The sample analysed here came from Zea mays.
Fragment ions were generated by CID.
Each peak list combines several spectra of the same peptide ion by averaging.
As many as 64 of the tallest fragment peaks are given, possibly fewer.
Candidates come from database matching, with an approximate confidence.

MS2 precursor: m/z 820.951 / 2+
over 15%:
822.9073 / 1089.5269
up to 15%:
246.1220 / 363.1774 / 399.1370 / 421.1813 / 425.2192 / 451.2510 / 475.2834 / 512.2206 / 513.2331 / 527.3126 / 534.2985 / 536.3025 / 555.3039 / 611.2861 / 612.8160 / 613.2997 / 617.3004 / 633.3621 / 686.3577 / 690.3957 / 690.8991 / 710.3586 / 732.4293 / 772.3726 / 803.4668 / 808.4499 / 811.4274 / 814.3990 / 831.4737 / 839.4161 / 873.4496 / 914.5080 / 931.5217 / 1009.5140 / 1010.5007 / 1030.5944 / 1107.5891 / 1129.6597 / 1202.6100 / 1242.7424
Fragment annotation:
mz,ion
534.2985,y4
633.3621,y5 +V
732.4293,y6 +V
803.4668,y7 +A
931.5217,y8 +Q
1030.5944,y9 +V
1129.6597,y10 +V
1242.7424,y11 +L
690.3957,y12++ +H
399.1370,b3 +TC(cam)H
512.2206,b4 +L
611.2861,b5 +V
710.3586,b6 +V
1107.5891,b10
914.5080,y8-NH3
513.2331,b4 isotope
690.8991,y12++ isotope
Best candidate: TC(cam)HLVVQAVVPVYR
Confidence: 99%
PTMs: carbamidomethylation on C2; Formula: C74H121N21O19S; Calculated mass: 1639.8868 Da; Share of listed intensity explained: 36%; Cleavages seen: 9 of 13; Order taken from the database: T1-C2, P11-R14